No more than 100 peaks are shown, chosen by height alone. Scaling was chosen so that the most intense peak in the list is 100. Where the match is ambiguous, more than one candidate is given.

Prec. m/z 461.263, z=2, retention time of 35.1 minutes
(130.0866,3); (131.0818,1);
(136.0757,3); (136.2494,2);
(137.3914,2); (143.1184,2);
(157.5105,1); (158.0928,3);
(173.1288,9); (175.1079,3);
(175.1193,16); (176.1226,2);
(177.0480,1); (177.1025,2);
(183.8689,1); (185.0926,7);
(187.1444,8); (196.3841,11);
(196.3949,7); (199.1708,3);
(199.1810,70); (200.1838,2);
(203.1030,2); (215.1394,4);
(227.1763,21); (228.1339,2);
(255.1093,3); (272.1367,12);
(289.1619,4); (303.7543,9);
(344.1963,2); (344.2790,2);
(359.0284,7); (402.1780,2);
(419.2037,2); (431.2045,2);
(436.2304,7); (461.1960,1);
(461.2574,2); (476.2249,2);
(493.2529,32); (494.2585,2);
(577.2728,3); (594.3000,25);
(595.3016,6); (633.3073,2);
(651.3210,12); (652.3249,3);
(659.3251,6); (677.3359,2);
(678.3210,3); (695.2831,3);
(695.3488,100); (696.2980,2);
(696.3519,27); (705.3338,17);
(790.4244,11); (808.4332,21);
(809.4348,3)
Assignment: ILTTGFNR (prob. 0.99)
Modifications: none; Molecular formula: C41H68N12O12; Matched intensity: 76%; Backbone bonds with an ion: 7 of 7; Organism: Equus caballus; Measured neutral mass: 920.511 Da; Order not fixed by the main ion series: none
Explained peaks: 158.0928: y1-NH3, 175.1079: internal-TT-CO, 175.1193: y1, 176.1226: y1 13C, 185.0926: internal-TT-H2O, 187.1444: internal-LT-CO, 199.1810: a2, 200.1838: a2 13C, 203.1030: internal-TT, 215.1394: internal-LT, 227.1763: b2, 272.1367: y2-NH3, 289.1619: y2, 419.2037: y3-NH3, 436.2304: y3, 476.2249: y4-NH3, 493.2529: y4, 494.2585: y4 13C, 577.2728: y5-NH3, 594.3000: y5, 595.3016: y5 13C, 677.3359: y6-H2O, 678.3210: y6-NH3, 695.3488: y6, 696.3519: y6 13C, 790.4244: y7-H2O, 808.4332: y7, 809.4348: y7 13C

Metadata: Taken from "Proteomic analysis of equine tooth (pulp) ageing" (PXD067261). Sample from Equus caballus. Label-free proteomics of horse cheek tooth dental pulp to characterise protein changes with ageing and dental disease. Teeth came from mature adult, old healthy and diseased (apical infection) horses, with old healthy teeth as age-matched controls for disease. Sample details: material: dental pulp of cheek tooth; extract: guanidine hydrochloride extract. The proteins had been digested by trypsin. The experiment used Q Exactive HF as its mass spectrometer.